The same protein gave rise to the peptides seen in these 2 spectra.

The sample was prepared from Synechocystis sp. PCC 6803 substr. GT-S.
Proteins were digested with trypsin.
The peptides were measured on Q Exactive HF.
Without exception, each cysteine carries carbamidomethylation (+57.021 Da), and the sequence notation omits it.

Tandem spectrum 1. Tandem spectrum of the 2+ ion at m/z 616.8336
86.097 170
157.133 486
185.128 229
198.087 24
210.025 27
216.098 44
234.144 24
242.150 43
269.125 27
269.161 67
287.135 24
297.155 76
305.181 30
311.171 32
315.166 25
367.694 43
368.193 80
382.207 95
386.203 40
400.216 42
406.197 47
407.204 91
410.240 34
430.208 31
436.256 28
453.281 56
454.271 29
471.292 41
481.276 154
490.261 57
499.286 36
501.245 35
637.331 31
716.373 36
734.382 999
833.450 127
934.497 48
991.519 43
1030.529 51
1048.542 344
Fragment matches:
y2	234.144
y3	305.181
y5	490.261
y6	637.331
y7	734.382
y7^2	367.694
y8	833.450
y9	934.497
y10	991.519
y11	1048.542
b2	185.128
b3	242.150
b5	400.216
b6	499.286
y7-H2O	716.373
y11-H2O	1030.529
b5-H2O	382.207
b6-H2O	481.276
a2	157.133
a6	471.292
GGT-H2O internal	198.087
GGT internal	216.098
QAS-H2O internal	269.125
QAS internal	287.135
GGTV internal	315.166
PFGQ internal	430.208
PFGQA internal	501.245
L/I immonium	86.097
Best hit: ALGGTVPFGQASK 99%

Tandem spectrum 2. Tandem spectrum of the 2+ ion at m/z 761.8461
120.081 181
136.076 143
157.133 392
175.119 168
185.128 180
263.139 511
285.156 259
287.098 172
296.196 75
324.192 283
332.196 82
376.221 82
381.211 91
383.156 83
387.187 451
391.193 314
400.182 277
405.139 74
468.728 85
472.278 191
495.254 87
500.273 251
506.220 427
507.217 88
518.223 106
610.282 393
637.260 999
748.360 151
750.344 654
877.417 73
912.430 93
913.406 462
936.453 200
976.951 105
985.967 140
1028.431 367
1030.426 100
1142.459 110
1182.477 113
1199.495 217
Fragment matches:
y1	175.119
y3	391.193
y4	506.220
y5	637.260
y6	750.344
y7	913.406
y8	1028.431
y10	1199.495
b3	324.192
b4	381.211
b5	495.254
b6	610.282
y10-NH3	1182.477
a3	296.196
LGN internal	285.156
GND internal	287.098
LGND internal	400.182
Y immonium	136.076
Best hit: [Gln->pyro-Glu]-QVLGNDYIMDSER 99%

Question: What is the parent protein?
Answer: Phycobilisome 32.1 kDa linker polypeptide, phycocyanin-associated, rod 1 (cpcC1, P73203).

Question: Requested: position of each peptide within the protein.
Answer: QVLGNDYIMDSER (42-54), ALGGTVPFGQASK (225-237).

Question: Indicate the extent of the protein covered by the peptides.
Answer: Covered residues: 26/291 (9%).